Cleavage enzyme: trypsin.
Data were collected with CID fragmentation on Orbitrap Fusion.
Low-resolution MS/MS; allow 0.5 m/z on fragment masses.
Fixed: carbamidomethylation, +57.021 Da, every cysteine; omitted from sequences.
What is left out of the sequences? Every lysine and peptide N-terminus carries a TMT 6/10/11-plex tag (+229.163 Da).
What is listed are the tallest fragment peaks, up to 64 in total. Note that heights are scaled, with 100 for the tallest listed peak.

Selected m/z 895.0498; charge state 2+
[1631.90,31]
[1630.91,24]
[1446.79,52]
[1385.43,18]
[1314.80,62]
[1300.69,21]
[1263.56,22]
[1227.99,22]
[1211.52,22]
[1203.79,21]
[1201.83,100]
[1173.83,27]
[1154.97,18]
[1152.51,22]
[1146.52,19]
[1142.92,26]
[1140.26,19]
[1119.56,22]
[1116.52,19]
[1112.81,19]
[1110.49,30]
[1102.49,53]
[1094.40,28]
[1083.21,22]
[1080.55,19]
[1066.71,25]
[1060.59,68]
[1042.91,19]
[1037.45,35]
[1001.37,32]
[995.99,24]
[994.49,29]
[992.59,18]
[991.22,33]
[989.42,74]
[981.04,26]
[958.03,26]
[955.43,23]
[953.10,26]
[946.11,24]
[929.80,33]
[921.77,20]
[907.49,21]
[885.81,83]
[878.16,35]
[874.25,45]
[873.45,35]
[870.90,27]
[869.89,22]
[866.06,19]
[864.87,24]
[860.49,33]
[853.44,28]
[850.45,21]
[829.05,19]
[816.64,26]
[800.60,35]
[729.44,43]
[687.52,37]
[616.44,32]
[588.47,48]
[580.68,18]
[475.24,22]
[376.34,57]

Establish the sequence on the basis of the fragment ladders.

The precursor sits at m/z 895.0498 with charge 2+, so the neutral mass is 1788.085 Da.

The y ladder begins at 19.018 (water plus a proton) and is read from the C-terminus:
y1 376.34: +357.32 = K(+229.16)
y2 475.24: +98.90 = V
y3 588.47: +113.23 = L/I
y4 687.52: +99.05 = V
y5 800.60: +113.08 = L/I
y6 929.80: +129.20 = E
y7 1060.59: +130.79 = M
y8 1173.83: +113.24 = L/I
y? 1446.79: +272.96 = a gap (could be C(+57.02) + L/I, or S + W, in either order)
Whole peptide (MH+) minus the last y ion: 342.30 = L/I with the terminal +229.16

b series, N-terminal end first, starting from the mass of a proton (1.007):
b? 616.44: +615.43 = a gap, not read here
b? 729.44: +113.00 = L/I
b? 860.49: +131.05 = M
b? 989.42: +128.93 = E
b? 1102.49: +113.07 = L/I
b? 1201.83: +99.34 = V
b? 1314.80: +112.97 = L/I
From the last b ion to the whole peptide (MH+, less water): 456.28 = a gap (could be K(+229.16) + V, in either order)

Together the steps give L(272.96 Da)LMELVLVK, with each open stretch written as its mass. Leu and Ile weigh the same, so both are written L.

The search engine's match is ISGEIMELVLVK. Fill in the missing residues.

272.96: SGE, 273.096 by calculation
Peptide mass: 1788.084 Da (calculated).

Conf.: 99%
Peak assignments:
  376.34 y1 +K
  475.24 y2 +V
  588.47 y3 +L
  687.52 y4 +V
  800.60 y5 +L
  929.80 y6 +E
  1060.59 y7 +M
  1173.83 y8 +I
  1446.79 y11 +SGE
  616.44 b4
  729.44 b5 +I
  860.49 b6 +M
  989.42 b7 +E
  1102.49 b8 +L
  1201.83 b9 +V
  1314.80 b10 +L
  885.81 precursor-H2O²⁺